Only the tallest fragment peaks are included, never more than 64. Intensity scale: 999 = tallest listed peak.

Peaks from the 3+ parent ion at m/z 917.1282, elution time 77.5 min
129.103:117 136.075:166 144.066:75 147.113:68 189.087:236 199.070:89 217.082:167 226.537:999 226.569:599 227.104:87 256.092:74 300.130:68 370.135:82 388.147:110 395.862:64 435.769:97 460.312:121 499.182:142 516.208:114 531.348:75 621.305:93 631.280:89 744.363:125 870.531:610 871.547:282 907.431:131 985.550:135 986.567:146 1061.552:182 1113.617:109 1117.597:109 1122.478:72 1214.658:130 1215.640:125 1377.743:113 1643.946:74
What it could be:
#1 DTGNQLTQYHTLYTQDPELATLVK, probability 90%
Mods: none | Calculated monoisotopic mass: 2748.3606 Da | Precursor error: +0.8 ppm | Share of listed intensity explained: 50% | Backbone bonds with an ion: 11 of 23 | Precursor neutral mass: 2748.363 Da | Order not shown by the fragments: D1-T2, G3-N4, L6-L12, P17-L19, T21-V23
Identified fragments:
* 147.11 = y1
* 460.31 = y4
* 531.35 = y5
* 870.53 = y8
* 435.77 = y8^2
* 985.55 = y9
* 1113.62 = y10
* 1214.66 = y11
* 1377.74 = y12
* 1117.60 = y19^2
* 217.08 = b2
* 388.15 = b4
* 516.21 = b5
* 129.10 = y1-H2O
* 199.07 = b2-H2O
* 256.09 = b3-H2O
* 370.14 = b4-H2O
* 499.18 = b5-NH3
* 189.09 = a2
* 227.10 = int(PE)
* 300.13 = int(GNQ)
* 136.08 = imm(Y)

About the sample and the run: Organism: Fomitopsis pinicola. Proteolysis was carried out with trypsin. The peptides were measured on Orbitrap Exploris 480.